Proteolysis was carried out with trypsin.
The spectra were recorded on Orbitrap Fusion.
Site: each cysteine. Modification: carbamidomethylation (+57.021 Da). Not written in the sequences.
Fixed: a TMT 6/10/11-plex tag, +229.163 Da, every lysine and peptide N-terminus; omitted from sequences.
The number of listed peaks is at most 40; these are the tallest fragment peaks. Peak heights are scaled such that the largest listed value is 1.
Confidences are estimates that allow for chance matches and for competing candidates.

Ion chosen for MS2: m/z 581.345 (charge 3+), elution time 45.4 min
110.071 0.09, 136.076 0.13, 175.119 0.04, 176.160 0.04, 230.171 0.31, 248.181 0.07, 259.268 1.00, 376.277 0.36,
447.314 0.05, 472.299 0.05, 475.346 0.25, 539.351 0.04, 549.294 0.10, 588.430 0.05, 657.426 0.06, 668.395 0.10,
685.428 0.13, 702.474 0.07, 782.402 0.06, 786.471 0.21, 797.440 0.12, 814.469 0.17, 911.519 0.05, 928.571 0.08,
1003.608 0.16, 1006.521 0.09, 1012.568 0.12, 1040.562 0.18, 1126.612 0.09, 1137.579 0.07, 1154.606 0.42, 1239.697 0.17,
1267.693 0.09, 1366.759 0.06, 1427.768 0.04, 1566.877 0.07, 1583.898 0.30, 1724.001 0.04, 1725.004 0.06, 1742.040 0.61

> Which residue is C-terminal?
Lysine (K).

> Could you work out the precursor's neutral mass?
Take the m/z, subtract 1.00728, multiply what remains by 3, and you get 1741.013 Da.

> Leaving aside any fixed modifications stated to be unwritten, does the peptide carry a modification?
No, none.

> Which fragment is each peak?
230.171 is intact tag; 376.277 is y1; 475.346 is y2; 539.351 is b3-NH3; 588.430 is y3; 657.426 is a4; 668.395 is b4-NH3; 685.428 is b4; 702.474 is y4; 786.471 is a5; 797.440 is b5-NH3; 814.469 is b5; 911.519 is b6; 928.571 is y6; 1012.568 is a7; 1040.562 is b7; 1126.612 is a8; 1137.579 is b8-NH3; 1154.606 is b8; 1239.697 is a9; 1267.693 is b9; 1366.759 is b10; 1742.040 is precursor

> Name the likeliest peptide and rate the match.
1. GRLEEPENIVK | 0.99

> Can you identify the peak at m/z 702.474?
m/z 702.474 is labelled y4, which refers to the last 4 residues (NIVK), charge 1+.

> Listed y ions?
y1, y2, y3, y4 and y6.

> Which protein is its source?
Coenzyme A biosynthesis bifunctional protein CoaBC (coaBC, O35033), residues 163 to 173.

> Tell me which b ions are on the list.
b4, b5, b6, b7, b8, b9 and b10.